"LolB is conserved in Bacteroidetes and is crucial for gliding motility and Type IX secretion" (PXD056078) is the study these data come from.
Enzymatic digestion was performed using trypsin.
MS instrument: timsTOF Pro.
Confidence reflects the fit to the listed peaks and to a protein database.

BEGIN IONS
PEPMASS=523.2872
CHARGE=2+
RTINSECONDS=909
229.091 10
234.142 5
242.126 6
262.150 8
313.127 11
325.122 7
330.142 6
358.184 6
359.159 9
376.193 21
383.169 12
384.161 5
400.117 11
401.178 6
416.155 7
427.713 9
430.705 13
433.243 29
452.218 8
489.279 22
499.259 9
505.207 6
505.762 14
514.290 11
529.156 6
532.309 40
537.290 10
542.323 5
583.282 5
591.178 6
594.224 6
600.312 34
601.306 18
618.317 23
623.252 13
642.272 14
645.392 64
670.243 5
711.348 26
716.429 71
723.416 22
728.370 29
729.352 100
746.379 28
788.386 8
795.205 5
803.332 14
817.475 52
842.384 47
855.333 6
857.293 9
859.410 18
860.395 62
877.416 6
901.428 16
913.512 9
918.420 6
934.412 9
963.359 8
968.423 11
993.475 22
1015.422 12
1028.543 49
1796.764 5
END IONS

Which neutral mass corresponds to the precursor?
Take the m/z, subtract 1.00728, multiply what remains by 2, and you get 1044.560 Da.

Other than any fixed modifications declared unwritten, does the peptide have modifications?
No, nothing to report.

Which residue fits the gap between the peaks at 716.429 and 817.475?
The gap equals 101.046 and corresponds to threonine (T), which has a residue mass of 101.048.

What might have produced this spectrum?
1) NNTALVAGASK (prob. 99%)

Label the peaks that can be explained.
229.091 -> b2, 234.142 -> y2, 330.142 -> b3, 383.169 -> b4-H2O, 401.178 -> b4, 433.243 -> y5, 532.309 -> y6, 645.392 -> y7, 716.429 -> y8, 817.475 -> y9, 913.512 -> y10-H2O

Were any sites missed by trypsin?
Missed sites: 0.